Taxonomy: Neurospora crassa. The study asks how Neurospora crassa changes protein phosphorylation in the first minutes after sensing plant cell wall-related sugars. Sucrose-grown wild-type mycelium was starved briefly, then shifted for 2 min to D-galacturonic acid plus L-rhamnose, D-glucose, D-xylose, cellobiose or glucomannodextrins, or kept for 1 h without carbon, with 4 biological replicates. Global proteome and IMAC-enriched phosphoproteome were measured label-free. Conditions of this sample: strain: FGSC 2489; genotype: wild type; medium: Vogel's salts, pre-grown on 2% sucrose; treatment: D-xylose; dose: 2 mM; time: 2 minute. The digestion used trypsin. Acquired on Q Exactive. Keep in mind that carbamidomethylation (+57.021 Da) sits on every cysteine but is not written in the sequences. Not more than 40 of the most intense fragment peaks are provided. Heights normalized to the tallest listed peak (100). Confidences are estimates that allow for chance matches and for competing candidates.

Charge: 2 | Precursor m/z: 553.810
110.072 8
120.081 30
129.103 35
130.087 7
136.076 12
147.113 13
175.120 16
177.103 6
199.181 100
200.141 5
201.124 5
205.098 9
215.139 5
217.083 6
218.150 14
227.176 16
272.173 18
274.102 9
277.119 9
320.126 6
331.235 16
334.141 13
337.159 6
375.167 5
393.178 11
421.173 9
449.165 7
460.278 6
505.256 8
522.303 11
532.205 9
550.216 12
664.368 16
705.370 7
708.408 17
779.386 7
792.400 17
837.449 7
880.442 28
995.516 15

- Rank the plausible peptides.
  IITDGFEIAK - 99%

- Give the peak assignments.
  a2 199.181 | y1-18 129.103 | imm. F 120.081 | y8 880.442 | y6 664.368 | y3 331.235 | b2 227.176 | y2 218.150 | y1 147.113 | int. GFE 334.141 | int. TDGF 421.173 | int. GF 205.098 | int. FE 277.119 | int. TDG 274.102 | int. DGFE 449.165 | y1-17 130.087 | y4 460.278 | int. TD 217.083 | int. GF-28 177.103 | int. DGF 320.126 | y2-18 200.141 | y2-17 201.124 | int. IT 215.139

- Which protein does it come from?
  T-complex protein 1 subunit zeta (NCU09709, Q7S2R7), residues 118 to 127.